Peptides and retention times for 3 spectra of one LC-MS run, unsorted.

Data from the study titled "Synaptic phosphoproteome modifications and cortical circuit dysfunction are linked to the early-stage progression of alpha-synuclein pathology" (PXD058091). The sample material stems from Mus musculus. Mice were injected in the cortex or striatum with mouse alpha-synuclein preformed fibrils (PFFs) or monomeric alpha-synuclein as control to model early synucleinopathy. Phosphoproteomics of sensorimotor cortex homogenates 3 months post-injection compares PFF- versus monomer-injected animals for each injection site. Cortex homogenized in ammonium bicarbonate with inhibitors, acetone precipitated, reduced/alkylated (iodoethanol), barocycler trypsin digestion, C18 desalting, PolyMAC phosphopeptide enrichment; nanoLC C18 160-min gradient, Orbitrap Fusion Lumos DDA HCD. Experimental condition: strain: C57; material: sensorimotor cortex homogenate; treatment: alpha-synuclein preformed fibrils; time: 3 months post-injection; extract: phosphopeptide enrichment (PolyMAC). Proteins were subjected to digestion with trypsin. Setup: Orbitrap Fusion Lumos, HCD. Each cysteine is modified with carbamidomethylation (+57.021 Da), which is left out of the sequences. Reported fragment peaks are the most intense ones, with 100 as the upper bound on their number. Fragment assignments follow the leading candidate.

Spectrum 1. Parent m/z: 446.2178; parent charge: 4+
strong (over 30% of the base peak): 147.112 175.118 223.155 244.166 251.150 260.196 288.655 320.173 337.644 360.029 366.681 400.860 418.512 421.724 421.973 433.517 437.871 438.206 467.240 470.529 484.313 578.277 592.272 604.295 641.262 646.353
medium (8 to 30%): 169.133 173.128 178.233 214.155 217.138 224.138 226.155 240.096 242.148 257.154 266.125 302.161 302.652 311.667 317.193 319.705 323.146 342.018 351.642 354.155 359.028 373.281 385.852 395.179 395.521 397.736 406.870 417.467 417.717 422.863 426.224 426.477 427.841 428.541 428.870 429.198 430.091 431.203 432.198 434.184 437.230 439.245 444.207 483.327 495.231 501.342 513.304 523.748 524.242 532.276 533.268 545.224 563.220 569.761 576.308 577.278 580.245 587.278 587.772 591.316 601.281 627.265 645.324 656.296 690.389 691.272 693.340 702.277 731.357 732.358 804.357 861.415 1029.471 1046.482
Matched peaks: {"147.112": "y1 +K", "260.196": "y2 +L", "373.281": "y3 +L", "501.342": "y4 +Q", "319.705": "y5 2+ +H", "251.150": "b2 +HI", "702.277": "b5 +S(+79.97)FH", "351.642": "b5 2+", "641.262": "b10 2+", "427.841": "b10 3+", "470.529": "b11 3+ +Q", "483.327": "y4-H2O", "484.313": "y4-NH3", "532.276": "y9-NH3 2+", "320.173": "b3-H3PO4", "467.240": "b4-H3PO4", "604.295": "b5-H3PO4", "302.652": "b5-H3PO4 2+", "732.358": "b6-H3PO4", "366.681": "b6-H3PO4 2+", "431.203": "b7-H3PO4 2+", "495.231": "b8-H3PO4 2+", "1046.482": "b9-H3PO4", "523.748": "b9-H3PO4 2+", "592.272": "b10-H3PO4 2+", "656.296": "b11-H3PO4 2+", "223.155": "a2", "421.724": "prec-H3PO4 4+", "323.146": "int(QGH)", "421.973": "prec-H3PO4 4+ isotope"}
Putative IDs:
1) HIS(+79.97)FHQEQGHQLLK | very strong
RT: 32.6 min

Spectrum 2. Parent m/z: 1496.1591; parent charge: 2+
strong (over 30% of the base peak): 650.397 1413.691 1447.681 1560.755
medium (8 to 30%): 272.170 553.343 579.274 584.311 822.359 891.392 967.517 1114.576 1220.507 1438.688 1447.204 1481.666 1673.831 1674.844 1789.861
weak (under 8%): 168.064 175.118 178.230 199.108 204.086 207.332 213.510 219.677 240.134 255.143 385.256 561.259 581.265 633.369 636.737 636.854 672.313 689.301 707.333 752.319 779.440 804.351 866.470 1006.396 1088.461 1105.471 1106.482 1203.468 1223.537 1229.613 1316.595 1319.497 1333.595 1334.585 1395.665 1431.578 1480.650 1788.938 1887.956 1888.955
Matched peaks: {"175.118": "y1 +R", "272.170": "y2 +P", "385.256": "y3 +L", "553.343": "y5 +PA", "650.397": "y6 +P", "779.440": "y7 +E", "866.470": "y8 +S", "967.517": "y9 +T", "1114.576": "y10 +F", "1229.613": "y11 +D", "1413.691": "y13 +PS", "1560.755": "y14 +F", "1673.831": "y15 +I", "1887.956": "y17 +VD", "579.274": "b5", "707.333": "b6 +Q", "822.359": "b7 +D", "1431.578": "b12", "255.143": "y2-NH3", "633.369": "y6-NH3", "561.259": "b5-H2O", "804.351": "b7-H2O", "1006.396": "b9-H3PO4", "1105.471": "b10-H3PO4", "1220.507": "b11-H3PO4", "1333.595": "b12-H3PO4", "1480.650": "b13-H3PO4", "1106.482": "b10-H3PO4 isotope", "1481.666": "b13-H3PO4 isotope", "1674.844": "y15 isotope", "1888.955": "y17 isotope"}
Putative IDs:
1) KTSFDQDS(+79.97)DVDIFPSDFTSEPPALPR | strong
RT: 90.0 min

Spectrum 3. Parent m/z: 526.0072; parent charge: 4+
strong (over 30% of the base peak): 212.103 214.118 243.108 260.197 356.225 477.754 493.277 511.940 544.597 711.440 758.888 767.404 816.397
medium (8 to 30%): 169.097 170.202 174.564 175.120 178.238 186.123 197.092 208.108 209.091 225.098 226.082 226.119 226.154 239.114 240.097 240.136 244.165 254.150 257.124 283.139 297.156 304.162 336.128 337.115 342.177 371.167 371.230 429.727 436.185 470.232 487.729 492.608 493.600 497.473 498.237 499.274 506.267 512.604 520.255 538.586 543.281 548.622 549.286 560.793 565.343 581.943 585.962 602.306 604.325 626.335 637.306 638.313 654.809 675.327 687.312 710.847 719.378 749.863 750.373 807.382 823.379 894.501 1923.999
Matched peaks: {"260.197": "y2 +IK", "711.440": "y6", "356.225": "y6 2+", "560.793": "y9 2+ +KNS(+79.97)", "675.327": "y11 2+ +ND", "710.847": "y12 2+ +A", "816.397": "y14 2+ +PN", "544.597": "y14 3+", "214.118": "b2 +VN", "342.177": "b3 +Q", "470.232": "b4 +Q", "371.230": "y3-H2O", "894.501": "y8-H3PO4", "626.335": "y11-H3PO4 2+", "767.404": "y14-H3PO4 2+", "807.382": "y14-H2O 2+", "197.092": "b2-NH3", "549.286": "b5-H2O", "186.123": "a2", "283.139": "int(PNA)", "371.167": "int(NQQ)"}
Putative IDs:
1) VNQQPNANDKNS(+79.97)PPKEIK | very strong
RT: 13.9 min